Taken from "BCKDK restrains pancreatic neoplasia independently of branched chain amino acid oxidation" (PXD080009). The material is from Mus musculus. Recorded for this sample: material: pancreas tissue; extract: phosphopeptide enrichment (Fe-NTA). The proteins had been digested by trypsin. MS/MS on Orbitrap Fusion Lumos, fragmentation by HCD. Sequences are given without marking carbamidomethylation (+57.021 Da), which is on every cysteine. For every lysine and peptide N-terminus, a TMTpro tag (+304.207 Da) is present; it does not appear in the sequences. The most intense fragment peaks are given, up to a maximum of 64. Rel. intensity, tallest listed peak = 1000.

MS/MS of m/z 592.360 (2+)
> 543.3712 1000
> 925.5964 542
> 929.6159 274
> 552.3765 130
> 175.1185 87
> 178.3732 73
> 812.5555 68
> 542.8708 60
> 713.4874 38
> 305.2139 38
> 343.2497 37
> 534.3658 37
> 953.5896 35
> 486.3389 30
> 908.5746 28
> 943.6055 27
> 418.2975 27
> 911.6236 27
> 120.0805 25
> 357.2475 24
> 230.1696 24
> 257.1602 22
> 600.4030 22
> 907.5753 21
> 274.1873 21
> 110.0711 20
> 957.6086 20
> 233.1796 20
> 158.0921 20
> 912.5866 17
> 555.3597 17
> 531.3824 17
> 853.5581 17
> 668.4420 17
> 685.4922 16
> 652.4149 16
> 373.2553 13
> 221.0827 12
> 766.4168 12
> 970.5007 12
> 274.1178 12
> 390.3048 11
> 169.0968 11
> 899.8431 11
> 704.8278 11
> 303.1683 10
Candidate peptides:
#1 LLS[Phospho]LVVR, 50%
#2 LIS[Phospho]LVVR, 50%
Measured neutral mass: 1182.705 Da
Annotated peaks for the leading candidate:
> 543.3712 1000 prec-H3PO4 2+
> 925.5964 542 none
> 929.6159 274 none
> 552.3765 130 none
> 175.1185 87 y1
> 178.3732 73 none
> 812.5555 68 b5-H3PO4
> 542.8708 60 none
> 713.4874 38 b4-H3PO4
> 305.2139 38 whole tag
> 343.2497 37 none
> 534.3658 37 none
> 953.5896 35 none
> 486.3389 30 y4
> 908.5746 28 none
> 943.6055 27 none
> 418.2975 27 b1
> 911.6236 27 b6-H3PO4
> 120.0805 25 none
> 357.2475 24 none
> 230.1696 24 none
> 257.1602 22 y2-NH3
> 600.4030 22 b3-H3PO4
> 907.5753 21 none
> 274.1873 21 y2
> 110.0711 20 none
> 957.6086 20 none
> 233.1796 20 none
> 158.0921 20 y1-NH3
> 912.5866 17 none
> 555.3597 17 y5-H3PO4
> 531.3824 17 b2
> 853.5581 17 none
> 668.4420 17 y6-H3PO4
> 685.4922 16 none
> 652.4149 16 none
> 373.2553 13 y3
> 221.0827 12 none
> 766.4168 12 y6
> 970.5007 12 none
> 274.1178 12 none
> 390.3048 11 a1
> 169.0968 11 none
> 899.8431 11 none
> 704.8278 11 none
> 303.1683 10 none